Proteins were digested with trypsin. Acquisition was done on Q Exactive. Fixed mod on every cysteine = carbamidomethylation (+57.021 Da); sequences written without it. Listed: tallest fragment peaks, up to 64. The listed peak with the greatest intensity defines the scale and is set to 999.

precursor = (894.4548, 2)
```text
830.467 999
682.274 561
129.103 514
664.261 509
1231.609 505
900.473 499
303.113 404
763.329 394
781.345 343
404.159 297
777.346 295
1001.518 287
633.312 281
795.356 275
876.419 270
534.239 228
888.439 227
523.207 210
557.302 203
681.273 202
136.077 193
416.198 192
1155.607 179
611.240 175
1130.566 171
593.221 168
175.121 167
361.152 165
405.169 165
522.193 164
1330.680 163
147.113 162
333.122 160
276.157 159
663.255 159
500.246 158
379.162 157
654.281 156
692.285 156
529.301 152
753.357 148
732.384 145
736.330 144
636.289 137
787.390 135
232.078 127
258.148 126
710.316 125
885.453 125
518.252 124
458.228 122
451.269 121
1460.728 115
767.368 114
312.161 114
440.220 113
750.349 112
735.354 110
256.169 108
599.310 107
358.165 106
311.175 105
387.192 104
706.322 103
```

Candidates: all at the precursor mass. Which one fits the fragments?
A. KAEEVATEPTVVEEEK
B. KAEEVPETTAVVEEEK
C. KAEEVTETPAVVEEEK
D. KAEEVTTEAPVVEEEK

C, KAEEVTETPAVVEEEK. How many b and y ions match? 10 for A, 10 for B, 15 for C and 13 for D.

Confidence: high
Fragment assignments: [(147.113, "y1"), (276.157, "y2"), (534.239, "y4"), (633.312, "y5"), (732.384, "y6"), (900.473, "y8"), (1001.518, "y9"), (1130.566, "y10"), (1231.609, "y11"), (1330.680, "y12"), (458.228, "b4"), (557.302, "b5"), (787.390, "b7"), (888.439, "b8"), (1155.607, "b11"), (129.103, "y1-H2O"), (258.148, "y2-H2O"), (387.192, "y3-H2O"), (311.175, "b3-H2O"), (312.161, "b3-NH3"), (440.220, "b4-H2O"), (529.301, "a5"), (885.453, "prec-H2O++"), (358.165, "EEV internal")]